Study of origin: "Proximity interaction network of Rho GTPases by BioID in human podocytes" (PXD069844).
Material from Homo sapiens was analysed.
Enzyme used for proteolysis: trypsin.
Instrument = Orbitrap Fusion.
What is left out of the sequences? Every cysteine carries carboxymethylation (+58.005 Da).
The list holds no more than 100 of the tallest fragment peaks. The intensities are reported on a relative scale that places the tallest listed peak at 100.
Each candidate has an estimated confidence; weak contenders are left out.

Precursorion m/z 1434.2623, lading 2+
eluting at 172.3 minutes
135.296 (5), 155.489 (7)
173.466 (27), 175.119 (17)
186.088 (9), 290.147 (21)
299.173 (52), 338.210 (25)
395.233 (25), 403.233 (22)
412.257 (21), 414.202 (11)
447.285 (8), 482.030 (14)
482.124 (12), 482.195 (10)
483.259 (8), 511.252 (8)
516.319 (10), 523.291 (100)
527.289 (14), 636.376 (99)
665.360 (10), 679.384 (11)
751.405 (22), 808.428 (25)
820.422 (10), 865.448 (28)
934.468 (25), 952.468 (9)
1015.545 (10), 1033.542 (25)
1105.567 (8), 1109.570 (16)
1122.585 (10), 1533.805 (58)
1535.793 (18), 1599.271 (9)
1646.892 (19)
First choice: (-17.03)-QILGQLDGGSVAVLPVIDSTNQYLLDR (99%)
Explained intensity: 79%; Cleavages seen: 16 of 26; Protein's organism: Escherichia coli; Order taken from the database: Q1-L3, S10-A12, P15-D18, S19-Q22
Matched peaks:
ion	m/z
b5	523.291
b6	636.376
y13	1533.805
LGQ internal	299.173
b9	865.448
b4	395.233
b3	338.210
b11-H2O	1033.542
b8	808.428
b10-H2O	934.468
y3	403.233
b7	751.405
y2	290.147
ILGQ internal	412.257
y14	1646.892
y1	175.119
y9	1109.570
y5	679.384
GQLD internal	414.202
y4	516.319
b12	1122.585
GQ internal	186.088
b12-NH3	1105.567